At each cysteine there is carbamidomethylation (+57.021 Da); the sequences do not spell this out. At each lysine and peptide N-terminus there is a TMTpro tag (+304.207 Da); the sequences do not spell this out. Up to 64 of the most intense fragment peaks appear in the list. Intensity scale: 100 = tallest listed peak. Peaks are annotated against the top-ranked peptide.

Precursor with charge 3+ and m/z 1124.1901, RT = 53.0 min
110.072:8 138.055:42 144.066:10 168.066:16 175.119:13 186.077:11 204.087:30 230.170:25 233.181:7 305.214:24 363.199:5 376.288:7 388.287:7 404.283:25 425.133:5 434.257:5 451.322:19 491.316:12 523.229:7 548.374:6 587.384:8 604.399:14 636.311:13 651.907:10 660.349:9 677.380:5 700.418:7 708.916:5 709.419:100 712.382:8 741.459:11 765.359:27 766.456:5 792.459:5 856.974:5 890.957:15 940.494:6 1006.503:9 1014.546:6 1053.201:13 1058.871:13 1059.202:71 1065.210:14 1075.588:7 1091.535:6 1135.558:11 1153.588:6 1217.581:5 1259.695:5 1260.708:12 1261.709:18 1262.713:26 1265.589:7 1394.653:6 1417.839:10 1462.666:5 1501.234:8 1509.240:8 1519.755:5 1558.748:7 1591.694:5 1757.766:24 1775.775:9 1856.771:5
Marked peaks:
110.072,imm. H
175.119,y1
305.214,tag ion
363.199,y3
376.288,a1
404.283,b1
491.316,b2
523.229,y4
587.384,b5++
604.399,b3
636.311,y5
651.907,b6++
677.380,internal-KED
700.418,b7-H2O++
709.419,b7++
741.459,b4
765.359,y6
792.459,b9-H3PO4++
856.974,b10-H3PO4++
1006.503,y8
1091.535,precursor-H3PO4+++
1417.839,b7
1591.694,y13-H3PO4
Peptide: VSLHKEDPS[Phospho]ES[Phospho]EEEQIEICSTR
Confidence in the match: 0.99
Modified residues: phosphorylation on S9 and phosphorylation on S11; Precursor mass error: +4.5 ppm; Matched intensity: 39%; Backbone bonds with an ion: 13 of 21; Protein: PDZ domain-containing protein 2 (PDZD2, O15018); Residues: 1584-1605; Organism: Homo sapiens; Order not fixed by the main ion series: P8-E14, Q15-I16, S20-T21

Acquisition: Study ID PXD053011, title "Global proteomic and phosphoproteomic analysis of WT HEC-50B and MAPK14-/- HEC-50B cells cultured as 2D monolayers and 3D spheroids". The sample was taken from Homo sapiens. Experimental condition: strain: HEC-50B; material: cells; time: 12 days culture; extract: phosphopeptides (Fe-NTA enrichment); mixed conditions: wild type and MAPK14 knockout, 2D monolayer and 3D spheroid; fraction: 3. Proteolysis: trypsin. The measurements used Orbitrap Exploris 480 as the mass spectrometer and HCD for fragmentation.